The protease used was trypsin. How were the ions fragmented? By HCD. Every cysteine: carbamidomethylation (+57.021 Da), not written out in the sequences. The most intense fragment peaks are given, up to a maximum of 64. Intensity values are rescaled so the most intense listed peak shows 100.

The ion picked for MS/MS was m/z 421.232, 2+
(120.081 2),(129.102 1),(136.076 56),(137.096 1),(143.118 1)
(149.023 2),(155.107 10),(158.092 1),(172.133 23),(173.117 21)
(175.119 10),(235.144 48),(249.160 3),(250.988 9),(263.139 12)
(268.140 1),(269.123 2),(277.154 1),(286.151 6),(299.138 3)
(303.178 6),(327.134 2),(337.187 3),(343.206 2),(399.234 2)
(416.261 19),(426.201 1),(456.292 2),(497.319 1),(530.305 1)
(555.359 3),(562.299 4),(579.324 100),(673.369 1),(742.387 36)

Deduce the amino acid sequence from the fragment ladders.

The precursor sits at m/z 421.232 with charge 2+, so the neutral mass is 840.449 Da.

y series, C-terminal residue first, counted from water plus a proton (19.018):
y1 175.119: +156.101 = R
y2 303.178: +128.059 = Q
y3 416.261: +113.083 = L/I
y4 579.324: +163.063 = Y
y5 742.387: +163.063 = Y
Difference between MH+ and the last y ion: 99.07 = V

b fragments, read from the N-terminus, starting with one proton (1.007):
b2 263.139: +262.132 = a gap, perhaps V + Y
b3 426.201: +163.062 = Y
Subtracting water and the last b ion from MH+: 397.25 = a gap (residues unknown)

The assignment is VYYLQR, and calculation gives its mass as 840.449 Da. These steps cannot tell L from I.

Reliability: 0.99
Assigned peaks:
  136.076 Imm-Y
  158.092 y1-NH3
  175.119 y1
  235.144 a2
  249.160 int YL-CO
  263.139 b2
  277.154 int YL
  286.151 y2-NH3
  299.138 int YY-CO
  303.178 y2
  327.134 int YY
  399.234 y3-NH3
  416.261 y3
  426.201 b3
  562.299 y4-NH3
  579.324 y4
  742.387 y5